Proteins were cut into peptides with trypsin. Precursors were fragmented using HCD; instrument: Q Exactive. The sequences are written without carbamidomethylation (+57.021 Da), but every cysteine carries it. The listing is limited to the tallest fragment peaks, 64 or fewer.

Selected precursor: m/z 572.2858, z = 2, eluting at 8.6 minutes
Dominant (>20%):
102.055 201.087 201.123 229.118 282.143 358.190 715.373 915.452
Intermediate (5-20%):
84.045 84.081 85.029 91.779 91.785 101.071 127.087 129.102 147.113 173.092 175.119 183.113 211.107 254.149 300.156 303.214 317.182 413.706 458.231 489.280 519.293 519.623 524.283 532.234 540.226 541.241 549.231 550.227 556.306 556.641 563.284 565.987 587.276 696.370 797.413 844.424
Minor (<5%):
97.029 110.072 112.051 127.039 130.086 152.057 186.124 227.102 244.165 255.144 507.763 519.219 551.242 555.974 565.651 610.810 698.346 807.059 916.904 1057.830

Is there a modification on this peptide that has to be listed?
No, nothing to report.

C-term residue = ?
Lysine, i.e. K.

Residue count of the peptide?
It has 10 residues.

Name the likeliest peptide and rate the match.
EVAEPEGERK, almost certain

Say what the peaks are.
715.373	y6
201.123	a2
358.190	y6++
201.087	internal-AE
229.118	b2
915.452	y8
282.143	b3-H2O
102.055	a1
563.284	parent-H2O++
300.156	b3
413.706	y7-H2O++
489.280	y4
458.231	y8++
84.045	immonium E-H2O
147.113	y1
129.102	y1-H2O
84.081	immonium K-NH3
211.107	b2-H2O
844.424	y7
173.092	internal-AE-CO
303.214	y2
130.086	y1-NH3
698.346	y6-NH3
507.763	y9++
227.102	internal-EP